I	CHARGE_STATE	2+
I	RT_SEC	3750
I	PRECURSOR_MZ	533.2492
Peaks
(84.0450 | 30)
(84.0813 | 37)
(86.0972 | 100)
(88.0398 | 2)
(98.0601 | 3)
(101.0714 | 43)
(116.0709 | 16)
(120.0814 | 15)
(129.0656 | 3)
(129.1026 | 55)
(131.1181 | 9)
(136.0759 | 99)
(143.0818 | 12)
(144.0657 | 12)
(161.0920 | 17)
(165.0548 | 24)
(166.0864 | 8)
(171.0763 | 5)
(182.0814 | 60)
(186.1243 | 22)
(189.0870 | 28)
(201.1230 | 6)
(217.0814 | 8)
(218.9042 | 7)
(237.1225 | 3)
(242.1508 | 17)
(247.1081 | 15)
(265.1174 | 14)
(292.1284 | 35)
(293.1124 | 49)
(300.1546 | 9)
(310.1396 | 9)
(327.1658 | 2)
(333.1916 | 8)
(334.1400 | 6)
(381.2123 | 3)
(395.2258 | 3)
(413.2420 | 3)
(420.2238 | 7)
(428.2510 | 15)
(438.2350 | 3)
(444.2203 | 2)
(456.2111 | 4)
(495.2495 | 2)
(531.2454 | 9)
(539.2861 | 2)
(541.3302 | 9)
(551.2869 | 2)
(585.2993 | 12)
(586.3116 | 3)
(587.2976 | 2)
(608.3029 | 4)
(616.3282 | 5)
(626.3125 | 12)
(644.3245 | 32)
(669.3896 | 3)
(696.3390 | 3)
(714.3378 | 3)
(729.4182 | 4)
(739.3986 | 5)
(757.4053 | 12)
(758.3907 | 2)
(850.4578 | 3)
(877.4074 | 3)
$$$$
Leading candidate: STYEFGKSF (99%)
Formula: C50H68N10O16
Calculated monoisotopic mass: 1064.4815 Da
Precursor mass error: +2.2 ppm
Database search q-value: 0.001
Source protein: Mitochondrial glutathione transporter SLC25A39 (SLC25A39, Q9BZJ4)
Position in protein: 339-347
Measured neutral mass: 1064.484 Da
Peak labels: {"imm E-H2O": 84.0450, "imm K-NH3": 84.0813, "imm F": 120.0814, "imm Y": 136.0759, "a2+": 161.0920, "y1+": 166.0864, "b2-H2O+": 171.0763, "b2+": 189.0870, "int FGK": 333.1916, "b3-H2O+": 334.1400, "y3+": 381.2123, "y4-H2O+": 420.2238, "y4+": 438.2350, "y5+": 585.2993, "y6-H2O+": 696.3390, "y6+": 714.3378, "y7+": 877.4074}

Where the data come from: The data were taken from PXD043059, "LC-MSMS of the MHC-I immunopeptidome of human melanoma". Species of origin: Homo sapiens. Sample details: extract: MHC class I immunoprecipitated peptides. The peptides were analyzed without enzymatic digestion. The mass spectrometer was orbitrap.